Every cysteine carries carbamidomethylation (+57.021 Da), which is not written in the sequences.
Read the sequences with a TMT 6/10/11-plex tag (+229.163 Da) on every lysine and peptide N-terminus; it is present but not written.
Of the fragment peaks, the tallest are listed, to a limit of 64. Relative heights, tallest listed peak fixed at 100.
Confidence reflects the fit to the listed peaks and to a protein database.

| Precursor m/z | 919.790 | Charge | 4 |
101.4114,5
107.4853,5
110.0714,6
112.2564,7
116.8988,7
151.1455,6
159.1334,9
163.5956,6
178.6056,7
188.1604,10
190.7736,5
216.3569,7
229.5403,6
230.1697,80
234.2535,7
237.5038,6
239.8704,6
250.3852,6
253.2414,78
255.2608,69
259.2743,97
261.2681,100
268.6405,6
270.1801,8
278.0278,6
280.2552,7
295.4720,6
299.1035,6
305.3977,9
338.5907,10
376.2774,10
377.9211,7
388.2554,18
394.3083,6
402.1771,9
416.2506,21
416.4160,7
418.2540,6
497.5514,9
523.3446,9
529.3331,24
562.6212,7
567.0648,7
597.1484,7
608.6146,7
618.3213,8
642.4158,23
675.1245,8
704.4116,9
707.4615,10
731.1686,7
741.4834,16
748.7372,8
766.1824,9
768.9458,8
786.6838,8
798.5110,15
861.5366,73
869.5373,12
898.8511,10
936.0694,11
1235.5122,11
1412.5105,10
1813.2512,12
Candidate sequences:
- WILVGAPTSQDKFQTNVNKPGALFK, probability 90%
Mods: only the fixed ones | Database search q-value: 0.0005 | Protein match: Integrin alpha 9 (MGAL_10B013679, A0A8B6HJY6) | Location: 55-79 | Precursor neutral mass: 3675.131 Da
Peak annotations: 230.1697 = cleaved tag; 270.1801 = LVG internal; 376.2774 = y1; 388.2554 = a1; 416.2506 = b1; 523.3446 = y2; 529.3331 = b2; 642.4158 = b3; 707.4615 = y4; 741.4834 = b4; 798.5110 = b5; 861.5366 = y6; 869.5373 = b6

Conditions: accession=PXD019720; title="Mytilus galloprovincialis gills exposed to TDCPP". The biological material was derived from Mytilus galloprovincialis. Recorded for this sample: run type: fraction series; material: gills; mixed conditions: control, solvent control (acetone) and TDCPP 10 µg/L at 7 and 28 days; extract: high pH reversed-phase peptide fraction; fraction: fraction 8. The enzyme used for digestion was trypsin. MS used: LTQ Orbitrap Elite.